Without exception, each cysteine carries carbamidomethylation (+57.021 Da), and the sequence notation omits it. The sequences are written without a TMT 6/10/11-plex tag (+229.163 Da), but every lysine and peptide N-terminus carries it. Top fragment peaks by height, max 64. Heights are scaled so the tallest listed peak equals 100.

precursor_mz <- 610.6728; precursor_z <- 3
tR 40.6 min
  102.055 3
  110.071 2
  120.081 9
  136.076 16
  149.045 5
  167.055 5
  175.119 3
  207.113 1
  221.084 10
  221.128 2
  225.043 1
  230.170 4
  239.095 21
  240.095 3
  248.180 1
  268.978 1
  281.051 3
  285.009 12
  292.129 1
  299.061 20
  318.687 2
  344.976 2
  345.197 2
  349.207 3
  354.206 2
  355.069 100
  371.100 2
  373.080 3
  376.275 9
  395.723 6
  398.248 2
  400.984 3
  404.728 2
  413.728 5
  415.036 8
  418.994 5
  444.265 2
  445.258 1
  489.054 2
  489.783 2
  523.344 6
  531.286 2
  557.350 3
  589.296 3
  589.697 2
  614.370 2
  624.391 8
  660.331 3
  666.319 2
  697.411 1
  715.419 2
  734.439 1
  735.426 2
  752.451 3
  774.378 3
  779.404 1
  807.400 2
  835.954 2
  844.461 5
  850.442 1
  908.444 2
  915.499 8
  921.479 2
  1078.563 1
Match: DVLGTEAYQTFK, firm
Elemental formula: C78[13C]8H134N16[15N]2O25; Monoisotopic mass: 1828.9977 Da; Precursor error: -0.6 ppm; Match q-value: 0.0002; Observed mass: 1828.997 Da; Order not shown by the fragments: none
Marked peaks: 102.055: imm. E, 120.081: imm. F, 136.076: imm. Y, 230.170: tag ion, 345.197: b1, 376.275: y1, 444.265: b2, 523.344: y2, 557.350: b3, 614.370: b4, 624.391: y3, 697.411: b5-18, 715.419: b5, 734.439: y4-18, 735.426: y4-17, 752.451: y4, 844.461: b6, 915.499: b7, 1078.563: b8
Likely co-fragmented peptide: GMGNAGGFTFELQDR (3+, m/z 610.30): 175.119: y1, 531.286: y4, 589.296: b4, 660.331: b5, 774.378: b7, 807.400: y6, 908.444: y7

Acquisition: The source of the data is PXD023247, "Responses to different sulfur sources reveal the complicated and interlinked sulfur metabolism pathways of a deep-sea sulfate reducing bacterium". Sample species: Oceanidesulfovibrio marinus. The sample: run type: fraction series; strain: CS1; material: cells. Digest: trypsin. Recorded with HCD fragmentation (instrument: Q Exactive Plus).